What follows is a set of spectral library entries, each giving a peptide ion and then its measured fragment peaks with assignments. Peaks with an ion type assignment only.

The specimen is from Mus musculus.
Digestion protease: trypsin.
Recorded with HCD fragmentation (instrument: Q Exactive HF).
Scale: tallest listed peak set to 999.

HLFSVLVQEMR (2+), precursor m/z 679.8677
110.072   999 immonium H
223.156   892 a2
1108.583   772 y9
251.150   722 b2
380.208   340 b3-H2O
961.515   284 y8
306.160   219 y2
1221.667   218 y10
175.119   158 y1
775.414   147 y6
874.483   91 y7
316.166   83 internal-FSV-H2O
120.081   80 immonium F
662.330   79 y5
563.261   53 y4
158.093   52 y1-NH3
289.133   49 y2-NH3
300.192   48 internal-SVL
447.261   45 internal-LFSV
398.219   45 b3
546.234   43 y4-NH3
467.241   36 b4-H2O
357.177   34 internal-VQE
334.176   33 internal-FSV
233.165   32 internal-LF-CO
258.109   31 internal-QE
187.108   29 internal-SV
1090.573   28 y9-H2O
228.135   25 internal-VQ
213.160   25 internal-VL
330.182   24 internal-LFS-H2O
435.203   23 y3
341.219   21 internal-LVQ
470.262   20 internal-LVQE
399.261   20 internal-SVLV
185.165   19 internal-VL-CO
566.309   19 b5-H2O
348.192   18 internal-LFS
261.160   17 internal-LF
697.403   17 b6
235.108   17 internal-FS
418.176   16 y3-NH3
389.149   15 internal-QEM
How sure: 0.99

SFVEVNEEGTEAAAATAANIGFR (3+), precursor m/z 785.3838
207.113   999 a2
849.460   872 y8
235.108   823 b2
677.374   819 y6
748.412   656 y7
920.497   627 y9
991.534   479 y10
334.176   341 b3
463.219   328 b4
606.337   299 y5
120.081   284 immonium F
229.119   266 internal-VE
379.209   258 y3
175.119   249 y1
1062.571   228 y11
562.288   203 b5
973.523   161 y10-H2O
902.486   154 y9-H2O
244.093   135 internal-NE
492.294   131 y4
226.119   123 internal-AAT-H2O
445.209   122 b4-H2O
322.188   118 y2
1133.609   114 y12
1044.561   110 y11-H2O
201.124   104 internal-VE-CO
373.136   103 internal-NEE
173.092   98 internal-AT
143.082   98 internal-AA
115.087   92 internal-AA-CO
214.119   82 internal-VN
316.166   77 b3-H2O
1115.598   77 y12-H2O
325.151   74 internal-EVN-H2O
155.082   72 internal-AT-H2O
362.183   71 y3-NH3
589.311   70 y5-NH3
343.162   70 internal-EVN
145.097   70 internal-AT-CO
805.374   67 b7
158.093   66 y1-NH3
544.277   66 b5-H2O
435.224   64 a4
315.167   64 internal-AAAT
328.187   61 internal-VEV
244.129   57 internal-AAT
472.205   56 internal-EVNE
475.269   55 y4-NH3
305.161   53 y2-NH3
257.125   52 internal-AAN
186.088   52 internal-AN
1074.475   50 b10-H2O
How sure: 0.99

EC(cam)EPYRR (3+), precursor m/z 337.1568
296.172   999 y4++
175.119   958 y1
477.258   383 y3-NH3
351.688   296 y5-H2O++
136.076   267 immonium Y
314.194   203 y2-NH3
287.659   202 y4-NH3++
574.310   173 y4-NH3
158.093   166 y1-NH3
272.070   150 b2-H2O
166.114   134 y2++
112.087   127 immonium R-NH3
360.693   107 y5++
133.043   100 immonium C(cam)
546.267   94 internal-EPYR
440.709   92 y6++
262.086   82 a2
494.284   79 y3
417.225   67 internal-PYR
157.109   66 y1-H2O
247.646   50 y3++
320.173   47 internal-YR
591.337   42 y4
How sure: 0.99

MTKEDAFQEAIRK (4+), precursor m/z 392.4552
120.081   999 immonium F
129.103   407 y1-H2O
616.378   334 y5
487.336   325 y4
727.411   193 y6-NH3
416.299   162 y3
744.438   157 y6
303.214   120 y2
364.207   81 y6-NH3++
286.188   71 y2-NH3
230.150   65 internal-TK
363.717   64 y6-H2O++
147.113   62 y1
316.115   58 internal-EDA
470.273   56 internal-EAIR
130.087   55 y1-NH3
444.210   53 internal-KEDA
598.368   50 y5-H2O
245.077   45 internal-ED
276.135   43 internal-FQ
244.172   42 y4++
212.140   40 internal-TK-H2O
299.687   38 y5-H2O++
157.134   36 internal-AI-CO
474.221   35 internal-TKED
399.272   30 y3-NH3
891.506   30 y7
185.129   29 internal-AI
227.067   29 internal-ED-H2O
676.297   26 b6
298.104   26 internal-EDA-H2O
470.309   26 y4-NH3
How sure: 0.99